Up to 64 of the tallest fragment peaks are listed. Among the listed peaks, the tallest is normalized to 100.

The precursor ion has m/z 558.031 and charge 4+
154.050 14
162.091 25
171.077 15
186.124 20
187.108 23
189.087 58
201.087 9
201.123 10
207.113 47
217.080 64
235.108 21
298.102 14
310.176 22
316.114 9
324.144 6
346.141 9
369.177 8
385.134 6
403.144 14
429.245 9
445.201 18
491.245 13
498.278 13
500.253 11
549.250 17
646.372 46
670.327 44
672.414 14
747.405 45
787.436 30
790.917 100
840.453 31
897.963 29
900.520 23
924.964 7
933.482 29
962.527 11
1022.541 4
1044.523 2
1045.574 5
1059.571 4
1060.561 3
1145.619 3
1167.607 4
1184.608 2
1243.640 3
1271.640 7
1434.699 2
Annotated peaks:
ion	m/z
y13²⁺	790.917
internal-SE	217.080
internal-SE-CO	189.087
a2	207.113
y10²⁺	646.372
y12²⁺	747.405
y14²⁺	840.453
y15²⁺	897.963
y16²⁺	933.482
internal-VS	187.108
y2	310.176
b2	235.108
internal-EAD-H2O	298.102
internal-SEAD	403.144
internal-EA	201.087
b3-H2O	346.141
internal-EAD	316.114
y16-NH3²⁺	924.964
Leading candidate: FSEADVSSDLRKEVENLYK
Conf.: very high
Alternatives: none
PTMs: none
Intensity explained: 63%
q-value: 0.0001
Organism: Mus musculus
Measured neutral mass: 2228.095 Da

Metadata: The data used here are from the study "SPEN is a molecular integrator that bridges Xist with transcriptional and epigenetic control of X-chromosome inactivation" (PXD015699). The sample was obtained from Mus musculus. Sample details: material: nuclear extract; extract: GFP-trap immunoprecipitate. Protein digestion was performed with trypsin. Instrument and fragmentation method: Q Exactive HF-X, HCD.